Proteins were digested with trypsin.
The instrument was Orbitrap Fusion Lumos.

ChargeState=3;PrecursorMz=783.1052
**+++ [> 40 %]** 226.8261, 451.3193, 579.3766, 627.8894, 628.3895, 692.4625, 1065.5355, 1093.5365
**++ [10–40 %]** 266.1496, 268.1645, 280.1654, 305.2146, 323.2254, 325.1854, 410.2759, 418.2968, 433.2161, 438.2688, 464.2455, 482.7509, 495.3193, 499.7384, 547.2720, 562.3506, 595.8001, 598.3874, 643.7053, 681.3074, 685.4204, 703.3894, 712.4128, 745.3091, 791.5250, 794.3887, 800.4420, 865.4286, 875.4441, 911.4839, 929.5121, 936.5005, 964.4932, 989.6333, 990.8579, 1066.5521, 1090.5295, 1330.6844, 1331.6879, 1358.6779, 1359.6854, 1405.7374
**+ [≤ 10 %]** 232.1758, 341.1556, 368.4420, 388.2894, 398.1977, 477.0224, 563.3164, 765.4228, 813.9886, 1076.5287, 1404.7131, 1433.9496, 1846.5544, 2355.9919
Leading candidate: TGNRHDLAVEPPAPTVLQK[TMTpro]
Conf.: secure
Modified residues: a TMTpro tag on K19 | Formula: C97[13C]7H172N28[15N]2O31 | Calculated monoisotopic mass: 2346.2980 Da | Mass error: -1.8 ppm | Explained intensity: 58% | Cleavages seen: 11 of 18 | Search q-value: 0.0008 | Precursor neutral mass: 2346.294 Da
What each peak is: y1 451.3193 | b10 1093.5365 | y2 579.3766 | y3 692.4625 | y9^2 isotope 628.3895 | y9^2 627.8894 | a10 1065.5355 | b8^2 433.2161 | b9 964.4932 | y6 989.6333 | internal PPA 266.1496 | b8 865.4286 | b13 isotope 1359.6854 | b11^2 595.8001 | b10^2 547.2720 | b6 681.3074 | a9 936.5005 | a13 isotope 1331.6879 | y6^2 495.3193 | b9^2 482.7509 | b13 1358.6779 | y2-NH3 562.3506 | a13 1330.6844 | whole tag 305.2146 | y4 791.5250 | b7 794.3887 | internal PPAPTV 563.3164 | b6^2 341.1556